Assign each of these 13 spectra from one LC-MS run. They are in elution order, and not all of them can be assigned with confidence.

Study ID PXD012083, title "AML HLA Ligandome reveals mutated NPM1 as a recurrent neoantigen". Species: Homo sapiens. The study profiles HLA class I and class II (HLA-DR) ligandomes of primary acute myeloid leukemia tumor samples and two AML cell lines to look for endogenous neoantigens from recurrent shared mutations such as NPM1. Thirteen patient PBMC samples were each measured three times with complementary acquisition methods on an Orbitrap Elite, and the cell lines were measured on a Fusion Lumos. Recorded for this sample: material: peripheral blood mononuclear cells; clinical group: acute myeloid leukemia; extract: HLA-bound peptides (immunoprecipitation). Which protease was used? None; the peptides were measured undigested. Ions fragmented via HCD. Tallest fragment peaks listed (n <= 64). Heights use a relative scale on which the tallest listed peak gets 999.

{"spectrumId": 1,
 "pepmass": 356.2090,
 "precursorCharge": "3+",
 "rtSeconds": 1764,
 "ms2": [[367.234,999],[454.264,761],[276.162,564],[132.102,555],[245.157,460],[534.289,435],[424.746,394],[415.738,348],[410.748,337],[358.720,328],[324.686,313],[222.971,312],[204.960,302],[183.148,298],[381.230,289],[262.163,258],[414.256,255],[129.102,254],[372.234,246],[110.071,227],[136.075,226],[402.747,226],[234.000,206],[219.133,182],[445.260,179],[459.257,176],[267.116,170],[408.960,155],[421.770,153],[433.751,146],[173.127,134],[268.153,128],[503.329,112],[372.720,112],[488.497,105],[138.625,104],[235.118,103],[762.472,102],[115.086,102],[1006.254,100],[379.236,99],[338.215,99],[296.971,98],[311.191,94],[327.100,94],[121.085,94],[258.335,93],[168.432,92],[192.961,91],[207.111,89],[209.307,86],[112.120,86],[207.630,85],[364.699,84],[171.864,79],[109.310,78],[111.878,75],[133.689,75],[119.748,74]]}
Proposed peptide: RTRHPISSL [99%]
Modified residues: none | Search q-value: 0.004 | Source protein: Prickle-like protein 2 (PRICKLE2, Q7Z3G6) | Protein's organism: Homo sapiens | Precursor neutral mass: 1065.605 Da | Residues the ladder does not order: R1-R3
Ion assignments: b4^2 (276.16), y1 (132.10), b4-NH3 (534.29), b7^2 (424.75), b7-H2O^2 (415.74), b5^2 (324.69), b6^2 (381.23), b3 (414.26), immonium H (110.07), y2 (219.13), b8-H2O^2 (459.26), b6-NH3^2 (372.72), b3^2 (207.63)

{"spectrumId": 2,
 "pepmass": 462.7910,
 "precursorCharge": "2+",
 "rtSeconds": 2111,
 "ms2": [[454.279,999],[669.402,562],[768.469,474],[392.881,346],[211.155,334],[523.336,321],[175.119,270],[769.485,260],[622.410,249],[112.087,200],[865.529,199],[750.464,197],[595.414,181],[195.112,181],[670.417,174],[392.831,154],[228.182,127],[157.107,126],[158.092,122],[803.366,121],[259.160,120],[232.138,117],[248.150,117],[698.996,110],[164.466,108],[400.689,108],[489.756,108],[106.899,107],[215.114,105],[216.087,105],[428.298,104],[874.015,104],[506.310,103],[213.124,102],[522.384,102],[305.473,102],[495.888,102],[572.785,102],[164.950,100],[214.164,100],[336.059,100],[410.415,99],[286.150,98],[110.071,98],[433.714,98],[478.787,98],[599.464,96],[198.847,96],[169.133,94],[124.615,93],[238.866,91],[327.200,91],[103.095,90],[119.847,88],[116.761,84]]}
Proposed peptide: RVGPLVAGR [99%]
Modified residues: none | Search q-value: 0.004 | Source protein: Platelet glycoprotein Ib alpha chain (GP1BA, P07359) | Protein's organism: Homo sapiens | Precursor neutral mass: 923.567 Da | Residues the ladder does not order: G3-L5
Ion assignments: p-NH3^2 (454.28), y7 (669.40), y8 (768.47), b5 (523.34), y1 (175.12), b6 (622.41), immonium R-NH3 (112.09), b8 (750.46), a2 (228.18), y1-H2O (157.11), y1-NH3 (158.09), y2 (232.14), y2-NH3 (215.11), b5-NH3 (506.31), y3-NH3 (286.15)

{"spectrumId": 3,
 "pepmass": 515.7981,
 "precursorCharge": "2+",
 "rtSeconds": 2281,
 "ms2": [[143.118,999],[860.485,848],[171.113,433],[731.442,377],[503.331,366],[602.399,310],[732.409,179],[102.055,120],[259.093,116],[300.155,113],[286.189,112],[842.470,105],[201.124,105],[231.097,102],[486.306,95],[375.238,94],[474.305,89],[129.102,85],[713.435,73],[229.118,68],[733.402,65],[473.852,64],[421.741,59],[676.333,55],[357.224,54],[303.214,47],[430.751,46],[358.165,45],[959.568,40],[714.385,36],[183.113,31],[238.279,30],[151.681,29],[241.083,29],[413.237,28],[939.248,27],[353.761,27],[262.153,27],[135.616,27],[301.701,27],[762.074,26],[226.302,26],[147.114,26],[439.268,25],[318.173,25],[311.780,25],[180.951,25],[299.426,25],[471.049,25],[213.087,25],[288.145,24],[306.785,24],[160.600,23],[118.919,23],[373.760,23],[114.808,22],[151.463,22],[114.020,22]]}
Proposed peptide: GLEEKVSRL [99%]
Modified residues: none | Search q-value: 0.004 | Source protein: Cingulin (CGN, Q9P2M7) | Protein's organism: Homo sapiens | Precursor neutral mass: 1029.582 Da | Residues the ladder does not order: G1-L2, S7-L9
Ion assignments: a2 (143.12), y7 (860.49), b2 (171.11), y6 (731.44), y5 (602.40), immonium E (102.06), EE internal (259.09), b3 (300.16), y7-H2O (842.47), EE-CO internal (231.10), y3 (375.24), y4 (474.31), y6-H2O (713.44), y7-H2O^2 (421.74), y3-H2O (357.22), EE-H2O internal (241.08), y5^2 (301.70)

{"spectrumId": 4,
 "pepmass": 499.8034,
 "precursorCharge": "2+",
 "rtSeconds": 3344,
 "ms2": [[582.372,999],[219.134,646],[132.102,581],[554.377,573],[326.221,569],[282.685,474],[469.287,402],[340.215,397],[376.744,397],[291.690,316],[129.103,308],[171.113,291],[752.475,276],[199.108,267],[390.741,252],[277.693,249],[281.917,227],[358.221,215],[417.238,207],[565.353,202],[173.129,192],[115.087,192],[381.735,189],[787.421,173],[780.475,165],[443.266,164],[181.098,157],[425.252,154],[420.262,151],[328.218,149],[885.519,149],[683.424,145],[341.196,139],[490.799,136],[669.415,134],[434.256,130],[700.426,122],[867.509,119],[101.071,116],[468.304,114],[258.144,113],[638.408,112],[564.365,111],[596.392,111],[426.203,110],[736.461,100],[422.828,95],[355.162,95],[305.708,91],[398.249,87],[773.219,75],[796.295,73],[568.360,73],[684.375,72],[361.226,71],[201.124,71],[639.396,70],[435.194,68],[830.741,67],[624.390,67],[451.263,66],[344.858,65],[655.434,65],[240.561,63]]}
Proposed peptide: SPRKLPTSL [90%]
Modified residues: none | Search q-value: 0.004 | Source protein: Tyrosine-protein kinase BAZ1B (BAZ1B, Q9UIG0) | Protein's organism: Homo sapiens | Precursor neutral mass: 997.592 Da | Residues the ladder does not order: S1-R3
Ion assignments: b5 (582.37), y2 (219.13), y1 (132.10), a5 (554.38), b5-H2O^2 (282.69), b4 (469.29), b6^2 (340.22), b5^2 (291.69), PT-CO internal (171.11), a7 (752.48), PT internal (199.11), b7^2 (390.74), y4 (417.24), b5-NH3 (565.35), b7-H2O^2 (381.74), b7 (780.48), PT-H2O internal (181.10), b8-H2O^2 (425.25), b3 (341.20), p-H2O^2 (490.80), b8^2 (434.26), b8 (867.51), b5-H2O (564.37), y2-H2O (201.12)

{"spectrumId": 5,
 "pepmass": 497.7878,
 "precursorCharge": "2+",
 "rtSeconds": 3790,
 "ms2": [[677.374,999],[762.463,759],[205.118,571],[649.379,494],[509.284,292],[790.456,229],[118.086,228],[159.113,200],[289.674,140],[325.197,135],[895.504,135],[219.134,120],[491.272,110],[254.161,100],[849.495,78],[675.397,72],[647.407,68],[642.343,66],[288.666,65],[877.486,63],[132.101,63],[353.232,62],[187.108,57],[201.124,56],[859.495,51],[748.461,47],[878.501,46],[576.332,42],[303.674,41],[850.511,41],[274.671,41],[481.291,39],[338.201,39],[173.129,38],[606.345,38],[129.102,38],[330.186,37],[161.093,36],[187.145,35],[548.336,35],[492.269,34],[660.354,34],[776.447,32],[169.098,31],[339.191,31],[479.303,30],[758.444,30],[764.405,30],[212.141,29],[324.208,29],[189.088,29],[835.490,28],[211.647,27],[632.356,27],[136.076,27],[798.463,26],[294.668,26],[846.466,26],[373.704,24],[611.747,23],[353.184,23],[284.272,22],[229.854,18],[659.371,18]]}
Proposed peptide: APRPSPAISV [99%]
Modified residues: none | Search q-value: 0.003 | Source protein: Zyxin (ZYX, Q15942) | Protein's organism: Homo sapiens | Precursor neutral mass: 993.561 Da | Residues the ladder does not order: A1-P2, P4-S5
Ion assignments: b7 (677.37), a8 (762.46), y2 (205.12), a7 (649.38), b5 (509.28), b8 (790.46), y1 (118.09), b3 (325.20), b5-H2O (491.27), PR internal (254.16), a9 (849.50), b9 (877.49), y2-H2O (187.11), IS internal (201.12), b9-H2O (859.50), b6^2 (303.67), a5 (481.29), IS-CO internal (173.13), b6 (606.35), b7-H2O^2 (330.19), b7-NH3 (660.35), b2 (169.10), b7^2 (339.19), b6-H2O^2 (294.67), PSPA internal (353.18), b7-H2O (659.37)

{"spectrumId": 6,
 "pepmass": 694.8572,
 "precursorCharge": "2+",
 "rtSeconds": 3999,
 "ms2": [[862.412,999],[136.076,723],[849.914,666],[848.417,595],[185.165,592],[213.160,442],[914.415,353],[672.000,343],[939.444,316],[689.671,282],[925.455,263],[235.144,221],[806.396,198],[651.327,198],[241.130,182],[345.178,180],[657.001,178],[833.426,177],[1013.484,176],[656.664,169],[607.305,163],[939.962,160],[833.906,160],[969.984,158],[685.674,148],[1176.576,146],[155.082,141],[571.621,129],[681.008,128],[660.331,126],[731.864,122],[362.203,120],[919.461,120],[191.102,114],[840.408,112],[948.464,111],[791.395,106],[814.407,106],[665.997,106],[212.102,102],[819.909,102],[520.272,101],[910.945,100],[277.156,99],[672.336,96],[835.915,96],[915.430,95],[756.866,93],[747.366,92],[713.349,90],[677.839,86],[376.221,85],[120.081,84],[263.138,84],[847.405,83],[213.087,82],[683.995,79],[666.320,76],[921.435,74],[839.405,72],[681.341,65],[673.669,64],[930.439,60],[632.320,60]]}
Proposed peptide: VIYVGSYSGTSQK [99%]
Modified residues: none | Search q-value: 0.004 | Source protein: Zinc finger protein 62 homolog (ZFP62, Q8NB50) | Protein's organism: Homo sapiens | Precursor neutral mass: 1387.700 Da | Residues the ladder does not order: V1-I2, G5-Y7, G9-T10, S11-K13
Ion assignments: immonium Y (136.08), a2 (185.17), b2 (213.16), y9 (914.42), y3-NH3 (345.18), y10 (1013.48), y6 (607.31), y11 (1176.58), y3 (362.20), y5 (520.27), b3 (376.22), y8-H2O (839.41)

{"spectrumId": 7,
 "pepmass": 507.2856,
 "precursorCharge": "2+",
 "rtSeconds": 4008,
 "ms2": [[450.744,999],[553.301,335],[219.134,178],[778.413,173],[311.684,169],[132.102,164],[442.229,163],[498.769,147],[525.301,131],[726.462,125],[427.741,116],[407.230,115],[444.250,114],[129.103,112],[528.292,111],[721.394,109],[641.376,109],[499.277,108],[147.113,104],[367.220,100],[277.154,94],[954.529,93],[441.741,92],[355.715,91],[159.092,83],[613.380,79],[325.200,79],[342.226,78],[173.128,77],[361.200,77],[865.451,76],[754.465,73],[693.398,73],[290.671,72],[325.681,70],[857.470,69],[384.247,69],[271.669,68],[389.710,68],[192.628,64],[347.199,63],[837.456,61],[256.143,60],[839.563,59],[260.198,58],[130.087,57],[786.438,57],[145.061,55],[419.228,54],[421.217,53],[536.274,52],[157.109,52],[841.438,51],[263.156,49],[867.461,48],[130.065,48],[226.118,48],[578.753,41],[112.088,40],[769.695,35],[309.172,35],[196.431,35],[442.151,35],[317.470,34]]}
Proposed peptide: KLDAAAPQSL [35%] or KEPSKPAEK [20%]
More than one sequence is compatible with the scan.
Precursor neutral mass: 1012.557 Da
Ion assignments for the first candidate: b6-NH3 (553.30), y2 (219.13), b8-NH3 (778.41), y1 (132.10), p-NH3^2 (498.77), y4 (444.25), b6-NH3^2 (277.15), b9^2 (441.74), b9-NH3 (865.45), b7-NH3^2 (325.68), b8-NH3^2 (389.71), y3 (347.20), y9-H2O (867.46)

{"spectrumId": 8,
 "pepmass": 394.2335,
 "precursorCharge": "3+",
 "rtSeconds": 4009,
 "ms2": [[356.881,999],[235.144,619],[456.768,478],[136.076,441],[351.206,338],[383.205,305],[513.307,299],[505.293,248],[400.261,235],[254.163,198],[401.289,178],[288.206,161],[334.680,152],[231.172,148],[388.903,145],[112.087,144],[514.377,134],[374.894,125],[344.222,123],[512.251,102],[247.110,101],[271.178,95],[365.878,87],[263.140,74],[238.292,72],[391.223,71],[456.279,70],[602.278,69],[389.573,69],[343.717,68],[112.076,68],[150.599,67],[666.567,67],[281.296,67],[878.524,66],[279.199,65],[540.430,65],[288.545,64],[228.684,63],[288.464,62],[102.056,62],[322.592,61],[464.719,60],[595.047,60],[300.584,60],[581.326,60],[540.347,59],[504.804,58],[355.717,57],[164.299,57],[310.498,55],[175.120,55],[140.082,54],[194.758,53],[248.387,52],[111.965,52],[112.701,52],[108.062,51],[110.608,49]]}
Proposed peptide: no reliable match
Precursor neutral mass: 1179.679 Da

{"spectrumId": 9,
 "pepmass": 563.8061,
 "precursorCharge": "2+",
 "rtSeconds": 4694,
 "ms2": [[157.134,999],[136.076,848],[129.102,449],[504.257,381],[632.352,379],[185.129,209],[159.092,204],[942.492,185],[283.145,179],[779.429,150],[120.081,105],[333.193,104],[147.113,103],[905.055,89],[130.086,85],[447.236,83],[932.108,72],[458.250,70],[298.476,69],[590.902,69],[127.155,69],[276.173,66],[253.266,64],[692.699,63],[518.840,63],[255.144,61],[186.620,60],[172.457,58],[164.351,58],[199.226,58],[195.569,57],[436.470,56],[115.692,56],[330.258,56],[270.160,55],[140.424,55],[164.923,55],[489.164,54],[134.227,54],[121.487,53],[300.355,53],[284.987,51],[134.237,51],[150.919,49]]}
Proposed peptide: AIYFKGNWK [99%]
Modified residues: none | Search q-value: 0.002 | Source protein: Leukocyte elastase inhibitor (SERPINB1, P30740) | Protein's organism: Homo sapiens | Precursor neutral mass: 1125.598 Da | Residues the ladder does not order: A1-I2, Y3-F4
Ion assignments: a2 (157.13), immonium Y (136.08), y1-H2O (129.10), y4 (504.26), y5 (632.35), b2 (185.13), immonium W (159.09), y7 (942.49), immonium F (120.08), y2 (333.19), y1 (147.11), y1-NH3 (130.09), y3 (447.24), FK internal (276.17)

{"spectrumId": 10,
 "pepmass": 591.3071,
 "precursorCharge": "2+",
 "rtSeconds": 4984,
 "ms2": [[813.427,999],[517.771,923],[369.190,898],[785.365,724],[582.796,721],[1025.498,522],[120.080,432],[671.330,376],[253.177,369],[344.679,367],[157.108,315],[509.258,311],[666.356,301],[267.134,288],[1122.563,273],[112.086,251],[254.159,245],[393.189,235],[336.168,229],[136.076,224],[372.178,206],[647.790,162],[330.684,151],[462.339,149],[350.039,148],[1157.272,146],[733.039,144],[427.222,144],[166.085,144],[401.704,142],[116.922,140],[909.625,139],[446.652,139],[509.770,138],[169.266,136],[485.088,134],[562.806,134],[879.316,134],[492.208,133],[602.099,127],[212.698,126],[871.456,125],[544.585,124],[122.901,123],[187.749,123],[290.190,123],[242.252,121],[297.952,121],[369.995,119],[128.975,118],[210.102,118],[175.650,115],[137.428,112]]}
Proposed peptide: RPDYRNITF [98%]
Modified residues: none | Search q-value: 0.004 | Source protein: Methionine synthase (MTR, Q99707) | Protein's organism: Homo sapiens | Precursor neutral mass: 1180.600 Da | Residues the ladder does not order: Y4-R5
Ion assignments: y6 (813.43), b3 (369.19), b6-NH3 (785.37), p-NH3^2 (582.80), y8 (1025.50), immonium F (120.08), b5-NH3 (671.33), b5^2 (344.68), y2 (267.13), immonium R-NH3 (112.09), b2 (254.16), b6-NH3^2 (393.19), b5-NH3^2 (336.17), immonium Y (136.08), y1 (166.09), b6^2 (401.70)

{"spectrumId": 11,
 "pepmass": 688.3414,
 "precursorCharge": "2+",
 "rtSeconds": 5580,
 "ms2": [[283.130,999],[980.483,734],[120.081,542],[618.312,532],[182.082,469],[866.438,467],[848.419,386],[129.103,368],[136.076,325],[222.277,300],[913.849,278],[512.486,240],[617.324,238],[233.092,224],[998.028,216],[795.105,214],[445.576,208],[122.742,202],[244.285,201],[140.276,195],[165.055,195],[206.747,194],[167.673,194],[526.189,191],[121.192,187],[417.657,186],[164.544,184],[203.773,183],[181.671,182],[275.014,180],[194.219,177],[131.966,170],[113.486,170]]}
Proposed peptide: KEATSTFTNITY [90%]
Modified residues: none | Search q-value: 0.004 | Source protein: Integrin beta-3 (ITGB3, P05106) | Protein's organism: Homo sapiens | Precursor neutral mass: 1374.668 Da | Residues the ladder does not order: K1-T6, F7-T8
Ion assignments: y2 (283.13), b9 (980.48), immonium F (120.08), b6 (618.31), y1 (182.08), b8 (866.44), b8-H2O (848.42), immonium Y (136.08)

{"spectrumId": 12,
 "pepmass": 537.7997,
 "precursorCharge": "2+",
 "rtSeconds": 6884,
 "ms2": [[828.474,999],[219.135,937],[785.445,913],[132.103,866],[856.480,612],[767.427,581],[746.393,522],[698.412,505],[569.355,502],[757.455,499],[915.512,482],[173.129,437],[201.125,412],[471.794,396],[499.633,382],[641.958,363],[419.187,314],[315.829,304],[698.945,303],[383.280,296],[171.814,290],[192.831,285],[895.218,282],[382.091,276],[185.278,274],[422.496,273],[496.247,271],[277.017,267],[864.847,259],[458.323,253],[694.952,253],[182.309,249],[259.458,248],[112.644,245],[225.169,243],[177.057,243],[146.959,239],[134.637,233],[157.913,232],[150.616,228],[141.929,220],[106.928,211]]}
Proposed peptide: RILWESASL [99%]
Modified residues: none | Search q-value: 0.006 | Source protein: Complement C3 (C3, Q2UVX4) | Protein's organism: Bos taurus | Precursor neutral mass: 1073.585 Da | Residues the ladder does not order: R1-L3
Ion assignments: y2 (219.14), b6 (785.45), y1 (132.10), b7 (856.48), b6-H2O (767.43), b5 (698.41), b4 (569.36), y2-H2O (201.13), b3 (383.28)

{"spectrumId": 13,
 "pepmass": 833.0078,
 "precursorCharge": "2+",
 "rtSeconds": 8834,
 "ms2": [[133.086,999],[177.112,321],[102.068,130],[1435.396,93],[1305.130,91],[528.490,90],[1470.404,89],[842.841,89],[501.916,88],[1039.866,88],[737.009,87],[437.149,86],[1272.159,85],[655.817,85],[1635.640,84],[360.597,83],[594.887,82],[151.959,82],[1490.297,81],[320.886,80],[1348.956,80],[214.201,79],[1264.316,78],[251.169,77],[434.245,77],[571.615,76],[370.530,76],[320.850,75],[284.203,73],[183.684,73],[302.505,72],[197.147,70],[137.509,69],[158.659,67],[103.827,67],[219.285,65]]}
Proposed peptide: not identified
Precursor neutral mass: 1664.001 Da